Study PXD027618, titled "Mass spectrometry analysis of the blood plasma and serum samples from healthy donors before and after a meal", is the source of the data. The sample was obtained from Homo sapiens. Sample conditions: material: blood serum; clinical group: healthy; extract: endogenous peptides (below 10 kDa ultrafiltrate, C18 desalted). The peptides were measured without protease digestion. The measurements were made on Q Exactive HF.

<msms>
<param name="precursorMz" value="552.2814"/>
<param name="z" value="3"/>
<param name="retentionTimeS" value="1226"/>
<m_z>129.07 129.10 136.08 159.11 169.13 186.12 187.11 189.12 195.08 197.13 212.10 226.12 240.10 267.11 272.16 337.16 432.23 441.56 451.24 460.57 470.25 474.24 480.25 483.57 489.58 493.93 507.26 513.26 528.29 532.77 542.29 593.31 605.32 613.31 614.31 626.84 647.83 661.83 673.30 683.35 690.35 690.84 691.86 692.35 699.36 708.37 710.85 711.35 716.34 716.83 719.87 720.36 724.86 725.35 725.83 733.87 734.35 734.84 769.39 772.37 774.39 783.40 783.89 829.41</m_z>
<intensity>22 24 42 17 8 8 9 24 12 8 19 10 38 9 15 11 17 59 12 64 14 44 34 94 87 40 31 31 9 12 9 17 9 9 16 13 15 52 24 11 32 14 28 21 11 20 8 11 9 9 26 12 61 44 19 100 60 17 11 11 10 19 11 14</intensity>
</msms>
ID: (-17.03)-QQYNRVGKVEHGSVA
Estimated probability: 99%
Mods: cyclisation to pyroglutamate on the N-terminus; Monoisotopic mass: 1653.8223 Da; Matched intensity: 37%; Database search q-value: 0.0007
Interpreted peaks: immonium Y (136.08) | y2 (189.12) | a2 (212.10) | b2 (240.10) | b5²⁺ (337.16) | b10²⁺ (593.31) | y12²⁺ (626.84) | b11²⁺ (661.83) | b5 (673.30) | b12²⁺ (690.35) | b12²⁺ M+1 (690.84) | y13-H2O²⁺ (699.36) | y13²⁺ (708.37) | b13-H2O²⁺ (724.86) | b13-NH3²⁺ (725.35) | b13²⁺ (733.87) | b6 (772.37) | b14-H2O²⁺ (774.39) | b14²⁺ (783.40) | b14²⁺ M+1 (783.89) | b7 (829.41)